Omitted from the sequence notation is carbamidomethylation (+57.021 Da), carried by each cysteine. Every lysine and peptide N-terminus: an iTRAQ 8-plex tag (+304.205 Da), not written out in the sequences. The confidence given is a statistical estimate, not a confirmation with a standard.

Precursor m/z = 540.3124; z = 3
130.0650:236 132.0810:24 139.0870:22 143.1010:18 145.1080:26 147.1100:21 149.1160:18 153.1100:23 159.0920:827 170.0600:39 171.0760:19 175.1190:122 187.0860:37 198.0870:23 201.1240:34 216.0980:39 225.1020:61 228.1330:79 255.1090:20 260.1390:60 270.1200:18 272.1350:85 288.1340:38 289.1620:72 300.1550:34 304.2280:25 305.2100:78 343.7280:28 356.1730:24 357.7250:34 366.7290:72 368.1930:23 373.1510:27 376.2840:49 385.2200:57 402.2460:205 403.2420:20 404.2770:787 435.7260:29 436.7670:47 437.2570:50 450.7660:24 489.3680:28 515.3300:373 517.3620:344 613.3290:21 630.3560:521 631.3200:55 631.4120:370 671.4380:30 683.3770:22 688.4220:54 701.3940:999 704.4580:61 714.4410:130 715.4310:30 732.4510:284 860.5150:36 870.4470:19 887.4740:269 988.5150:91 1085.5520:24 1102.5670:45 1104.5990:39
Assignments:
175.12 y1 +R
289.16 y2 +N
402.25 y3 +I
515.33 y4 +I
630.36 y5 +D
701.39 y6 +A
887.47 y7 +W
988.52 y8 +T
1102.57 y9 +N
368.19 y9^3
404.28 b1 +V
517.36 b2 +I
631.41 b3 +N
732.45 b4 +T
1104.60 b7 +WAD
272.14 y2-17
385.22 y3-17
613.33 y5-17
683.38 y6-18
870.45 y7-17
435.73 y7-17^2
714.44 b4-18
715.43 b4-17
376.28 a1
489.37 a2
704.46 a4
198.09 internal NT-18
216.10 internal NT
228.13 internal IN
260.14 internal TW-28
288.13 internal TW
300.16 internal ADI
373.15 internal WAD
159.09 imm W
305.21 cleaved tag
Rank 1: VINTWADIINR (99%)
PTMs: only the fixed ones; Elemental formula: C66[13C]7H119N20[15N]O20; Error: +0.5 ppm; Protein: Photosystem II protein D1 (psbA, A0T0G9); Location: 313-323; Order not shown by the fragments: none

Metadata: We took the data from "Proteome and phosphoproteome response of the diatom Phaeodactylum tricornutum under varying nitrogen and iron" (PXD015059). The analysed material came from Phaeodactylum tricornutum. Conditions of this sample: material: cells. The sample was digested using trypsin. For these measurements the instrument was LTQ Orbitrap Velos.